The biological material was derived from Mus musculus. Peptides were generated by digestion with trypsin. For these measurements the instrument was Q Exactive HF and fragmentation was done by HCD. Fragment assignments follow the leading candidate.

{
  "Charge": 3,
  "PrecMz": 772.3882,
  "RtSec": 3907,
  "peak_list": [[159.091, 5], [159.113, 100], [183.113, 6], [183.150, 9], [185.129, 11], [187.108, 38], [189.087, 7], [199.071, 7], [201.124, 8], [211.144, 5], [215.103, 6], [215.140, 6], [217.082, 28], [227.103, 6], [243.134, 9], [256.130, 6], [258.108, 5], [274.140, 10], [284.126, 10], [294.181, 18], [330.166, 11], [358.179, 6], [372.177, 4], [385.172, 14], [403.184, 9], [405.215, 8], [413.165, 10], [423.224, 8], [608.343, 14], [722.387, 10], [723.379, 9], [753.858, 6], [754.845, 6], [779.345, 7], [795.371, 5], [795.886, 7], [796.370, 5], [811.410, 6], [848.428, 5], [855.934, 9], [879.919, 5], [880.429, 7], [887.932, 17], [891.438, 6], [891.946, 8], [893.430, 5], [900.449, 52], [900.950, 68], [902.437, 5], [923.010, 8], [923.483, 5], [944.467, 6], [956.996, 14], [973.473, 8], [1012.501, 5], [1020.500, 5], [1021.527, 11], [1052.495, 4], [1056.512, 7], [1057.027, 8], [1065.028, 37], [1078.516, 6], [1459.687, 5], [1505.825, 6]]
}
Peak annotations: 294.181 y2+; 423.224 y3+; 608.343 y5+; 722.387 y6+; 795.371 y12++; 900.449 y14++; 956.996 y15++; 1065.028 y17++; 187.108 b2+; 274.140 b3+; 403.184 b4+; 405.215 y3-H2O+; 891.438 y14-H2O++; 891.946 y14-NH3++; 1012.501 y16-H2O++; 1056.512 y17-NH3++; 256.130 b3-H2O+; 385.172 b4-H2O+; 159.113 a2+; 183.150 int. LP-CO; 189.087 int. SE-CO; 199.071 int. SE-H2O; 211.144 int. LP; 215.140 int. EL-CO; 217.082 int. SE; 243.134 int. EL; 330.166 int. SEL; 159.091 immonium W; 900.950 y14++ 13C
Likeliest peptide: SVSELPIM(cam)HQDWLNGKEFK
Estimated probability: 0.25
Runners-up: SVSELPIMHQD(cam)WLNGKEFK (0.25); SVSELPIMH(cam)QDWLNGKEFK (0.20)
Localization is not certain.
Observed mass: 2314.143 Da